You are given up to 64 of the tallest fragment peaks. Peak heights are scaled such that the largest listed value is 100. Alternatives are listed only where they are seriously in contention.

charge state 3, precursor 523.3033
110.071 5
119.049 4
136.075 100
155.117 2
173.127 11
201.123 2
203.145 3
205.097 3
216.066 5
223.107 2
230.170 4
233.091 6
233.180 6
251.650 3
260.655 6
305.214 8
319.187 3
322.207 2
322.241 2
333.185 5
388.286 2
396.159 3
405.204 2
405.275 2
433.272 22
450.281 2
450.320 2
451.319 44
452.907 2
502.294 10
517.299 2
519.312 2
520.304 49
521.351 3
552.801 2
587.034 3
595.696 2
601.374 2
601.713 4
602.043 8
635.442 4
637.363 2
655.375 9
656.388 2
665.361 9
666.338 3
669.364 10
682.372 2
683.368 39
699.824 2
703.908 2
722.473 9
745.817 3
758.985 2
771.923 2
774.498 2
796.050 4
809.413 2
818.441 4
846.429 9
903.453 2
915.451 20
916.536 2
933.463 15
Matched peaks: y1 +K(+304.21) 451.32 | y3 +IA 635.44 | y4 +S 722.47 | b1 +(+304.21)-Q 433.27 | b2 +S 520.30 | b3 +Y 683.37 | b4 +Y 846.43 | b5 +S 933.46 | b2-18 502.29 | b3-18 665.36 | b3-17 666.34 | b5-18 915.45 | a1 405.28 | a3 655.38 | precursor-18^3 517.30 | internal SI-28 173.13 | internal SI 201.12 | Y immonium 136.08 | whole tag 305.21
Candidates:
1) (+304.21)-QSYYSIAK(+304.21) (confidence 99%)
Mods: a TMTpro tag on the N-terminus and a TMTpro tag on K8; Monoisotopic mass: 1566.8903 Da; Error: -1.4 ppm; Matched intensity: 72%; Backbone bonds with an ion: 6 of 7; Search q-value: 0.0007; Protein: Cullin-associated NEDD8-dissociated protein 1 (CAND1, Q86VP6); Protein's organism: Homo sapiens; Observed mass: 1566.888 Da

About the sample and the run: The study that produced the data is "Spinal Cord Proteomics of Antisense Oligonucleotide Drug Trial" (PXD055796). Sample: Homo sapiens. Proteins were proteolysed with trypsin. Note that the data were acquired on Orbitrap Astral with HCD fragmentation.